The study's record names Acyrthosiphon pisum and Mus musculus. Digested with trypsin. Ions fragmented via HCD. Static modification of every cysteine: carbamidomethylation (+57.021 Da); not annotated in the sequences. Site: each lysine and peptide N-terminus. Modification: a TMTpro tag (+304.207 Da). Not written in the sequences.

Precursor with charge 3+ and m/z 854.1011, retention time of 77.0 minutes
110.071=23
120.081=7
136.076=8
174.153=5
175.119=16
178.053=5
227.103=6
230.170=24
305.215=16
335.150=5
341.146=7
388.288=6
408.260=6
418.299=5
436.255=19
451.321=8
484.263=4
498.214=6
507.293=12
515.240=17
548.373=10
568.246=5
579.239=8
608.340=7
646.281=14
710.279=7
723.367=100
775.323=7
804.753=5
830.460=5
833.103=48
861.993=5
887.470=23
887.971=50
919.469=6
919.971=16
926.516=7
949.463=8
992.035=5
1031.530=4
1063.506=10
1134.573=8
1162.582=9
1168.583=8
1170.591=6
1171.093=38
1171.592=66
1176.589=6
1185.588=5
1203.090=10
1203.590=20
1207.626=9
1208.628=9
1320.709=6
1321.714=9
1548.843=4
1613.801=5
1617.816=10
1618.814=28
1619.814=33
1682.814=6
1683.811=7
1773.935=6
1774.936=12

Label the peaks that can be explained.
175.119 = y1, 335.150 = y2, 579.239 = y4, 710.279 = y5, 919.469 = y12 2+, 436.255 = b1, 507.293 = b2, 608.340 = b3, 723.367 = b4, 949.463 = b6, 1063.506 = b7, 1176.589 = b8, 515.240 = y4-CH4SO, 646.281 = y5-CH4SO, 775.323 = y6-CH4SO, 1207.626 = y7-CH4SO, 1320.709 = y8-CH4SO, 1773.935 = y12-CH4SO, 887.470 = y12-CH4SO 2+, 408.260 = a1, 341.146 = int PEN, 305.215 = tag ion, 1208.628 = y7-CH4SO 13C, 1321.714 = y8-CH4SO 13C, 1774.936 = y12-CH4SO 13C

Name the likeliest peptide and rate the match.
{"MATDPENIIKEMPM[+15.9949]CR": "95%"}

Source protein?
Synaptophysin (Syp, Q62277, Mus musculus), residues 170 to 185.

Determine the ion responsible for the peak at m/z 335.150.
That's y2 at m/z 335.150, in other words the last 2 residues (CR), charge 1+.

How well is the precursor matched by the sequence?
The error is 0.0 ppm, given a calculated m/z of 854.1011.